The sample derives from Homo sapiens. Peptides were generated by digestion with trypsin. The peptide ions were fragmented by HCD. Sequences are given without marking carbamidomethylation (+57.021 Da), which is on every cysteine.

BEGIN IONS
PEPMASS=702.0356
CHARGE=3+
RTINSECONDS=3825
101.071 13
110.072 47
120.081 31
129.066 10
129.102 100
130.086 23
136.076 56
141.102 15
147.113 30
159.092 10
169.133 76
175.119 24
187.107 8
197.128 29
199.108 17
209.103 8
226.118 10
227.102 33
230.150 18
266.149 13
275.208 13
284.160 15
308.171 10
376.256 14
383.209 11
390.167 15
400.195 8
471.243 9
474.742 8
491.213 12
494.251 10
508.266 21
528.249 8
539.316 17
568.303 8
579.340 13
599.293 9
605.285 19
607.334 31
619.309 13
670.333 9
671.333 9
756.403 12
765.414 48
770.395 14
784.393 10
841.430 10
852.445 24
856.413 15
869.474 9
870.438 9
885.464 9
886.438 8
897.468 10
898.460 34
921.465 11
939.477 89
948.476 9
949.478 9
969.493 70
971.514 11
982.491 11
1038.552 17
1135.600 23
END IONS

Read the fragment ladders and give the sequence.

At charge 3+, a precursor m/z of 702.0356 gives a neutral mass of 2103.085 Da.

y ions, from the C-terminus, starting at water plus a proton (19.018):
y1 147.113: +128.095 = K
y2 275.208: +128.095 = K
y3 376.256: +101.048 = T
y4 539.316: +163.060 = Y
y6 765.414: +226.098 = tentatively E + P, order unknown
y7 852.445: +87.031 = S
y8 939.477: +87.032 = S
y9 1038.552: +99.075 = V
y10 1135.600: +97.048 = P
End of the y ladder to MH+: 968.49 = a stretch of undetermined residues

With a proton (1.007) as the starting point, the b ladder from the N-terminus reads:
b? 508.266: +507.259 = a stretch of undetermined residues
b? 607.334: +99.068 = V
b? 770.395: +163.061 = Y
b? 841.430: +71.035 = A
b? 898.460: +57.030 = G
b? 969.493: +71.033 = A

So far the sequence reads <gap 507.259>VYAGAPVSS<gap 226.098>YTKK, with masses in place of the unread parts.

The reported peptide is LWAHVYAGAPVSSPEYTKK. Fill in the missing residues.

LWAH accounts for the 507.259 gap (calc. 507.259).
PE accounts for the 226.098 gap (calc. 226.095).
Total: 2103.079 Da calculated, 2103.085 Da from the precursor.

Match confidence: 99%
Fragment ions: 129.102 is y1-H2O; 939.477 is y8; 169.133 is PV-CO internal; 969.493 is b9; 136.076 is imm. Y; 765.414 is y6; 110.072 is imm. H; 898.460 is b8; 227.102 is PE internal; 607.334 is b5; 147.113 is y1; 197.128 is PV internal; 852.445 is y7; 1135.600 is y10; 130.086 is y1-NH3; 508.266 is b4; 230.150 is TK internal; 199.108 is PE-CO internal; 539.316 is y4; 1038.552 is y9; 390.167 is PEY internal; 284.160 is PVS internal; 770.395 is b6; 376.256 is y3; 579.340 is a5; 266.149 is PVS-H2O internal; 619.309 is PEYTK internal; 101.071 is AG-CO internal; 275.208 is y2; 491.213 is PEYT internal; 383.209 is y6++; 921.465 is y8-H2O; 159.092 is imm. W; 308.171 is AHV internal; 494.251 is WAHV internal; 841.430 is b7; 226.118 is GAP internal; 129.066 is AG internal; 187.107 is VS internal; 400.195 is HVY internal; 209.103 is AH internal; 568.303 is y10++